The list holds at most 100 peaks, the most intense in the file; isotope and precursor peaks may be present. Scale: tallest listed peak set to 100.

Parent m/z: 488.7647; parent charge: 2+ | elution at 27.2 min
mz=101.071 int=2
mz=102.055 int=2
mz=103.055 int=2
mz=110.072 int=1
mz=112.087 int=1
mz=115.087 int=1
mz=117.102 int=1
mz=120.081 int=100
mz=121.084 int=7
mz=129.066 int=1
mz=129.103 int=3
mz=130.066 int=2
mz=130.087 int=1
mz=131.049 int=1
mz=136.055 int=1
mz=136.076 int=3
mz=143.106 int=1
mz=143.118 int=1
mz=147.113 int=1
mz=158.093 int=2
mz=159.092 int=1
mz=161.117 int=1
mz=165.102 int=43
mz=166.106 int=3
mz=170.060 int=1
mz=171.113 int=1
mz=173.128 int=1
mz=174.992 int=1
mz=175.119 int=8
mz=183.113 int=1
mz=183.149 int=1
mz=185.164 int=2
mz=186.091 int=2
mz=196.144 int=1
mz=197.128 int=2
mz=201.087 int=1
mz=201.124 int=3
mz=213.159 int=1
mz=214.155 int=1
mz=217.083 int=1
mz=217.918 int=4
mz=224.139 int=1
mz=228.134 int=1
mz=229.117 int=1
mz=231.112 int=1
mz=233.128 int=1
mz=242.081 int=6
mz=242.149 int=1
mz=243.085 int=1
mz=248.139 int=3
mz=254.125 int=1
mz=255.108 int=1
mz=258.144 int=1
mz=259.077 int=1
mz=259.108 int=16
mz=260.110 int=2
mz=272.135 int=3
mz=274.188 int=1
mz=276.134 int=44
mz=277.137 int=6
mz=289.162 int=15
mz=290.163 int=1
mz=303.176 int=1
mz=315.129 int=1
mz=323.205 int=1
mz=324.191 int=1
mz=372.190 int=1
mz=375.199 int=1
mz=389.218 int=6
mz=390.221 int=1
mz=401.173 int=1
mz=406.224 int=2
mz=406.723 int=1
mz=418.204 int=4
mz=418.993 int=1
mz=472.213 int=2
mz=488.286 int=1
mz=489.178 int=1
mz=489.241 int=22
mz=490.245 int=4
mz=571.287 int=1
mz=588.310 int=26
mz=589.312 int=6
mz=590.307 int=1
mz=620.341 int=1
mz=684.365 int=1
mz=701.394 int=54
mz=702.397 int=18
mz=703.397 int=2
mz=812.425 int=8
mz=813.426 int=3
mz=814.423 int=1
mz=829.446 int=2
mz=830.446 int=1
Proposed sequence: FQLVAENR
Conf.: 99%
Modifications: none
Formula: C43H69N13O13
Explained intensity: 75%
Protein match: Inter-alpha-trypsin inhibitor heavy chain H2 (ITIH2, P19823)
Location: 43-50
Neutral mass: 975.515 Da
Order not fixed by the main ion series: V4-A5
Peak annotations: 175.119 is y1, 289.162 is y2, 418.204 is y3, 588.310 is y5, 701.394 is y6, 829.446 is y7, 276.134 is b2, 389.218 is b3, 158.093 is y1-NH3, 272.135 is y2-NH3, 401.173 is y3-NH3, 472.213 is y4-NH3, 571.287 is y5-NH3, 684.365 is y6-NH3, 812.425 is y7-NH3, 406.224 is y7-H2O++, 259.108 is b2-NH3, 372.190 is b3-NH3, 248.139 is a2, 143.118 is int VA-CO, 171.113 is int VA, 185.164 is int LV-CO, 201.087 is int AE, 213.159 is int LV, 214.155 is int QL-CO, 242.149 is int QL, 315.129 is int AEN, 101.071 is imm(Q), 102.055 is imm(E), 112.087 is imm(R-NH3), 120.081 is imm(F), 121.084 is imm(F) 13C, 260.110 is b2-NH3 13C, 277.137 is b2 13C, 290.163 is y2 13C, 390.221 is b3 13C, 406.723 is y7-H2O++ 13C, 589.312 is y5 13C, 702.397 is y6 13C, 703.397 is y6 13C2, 813.426 is y7-NH3 13C, 814.423 is y7-NH3 13C2, 830.446 is y7 13C

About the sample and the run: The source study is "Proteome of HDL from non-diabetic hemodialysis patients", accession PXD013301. Biological source: Homo sapiens. Conditions of this sample: material: HDL from plasma; clinical group: healthy control (potential kidney donor). Proteins were digested with trypsin. Acquisition instrument: Q Exactive.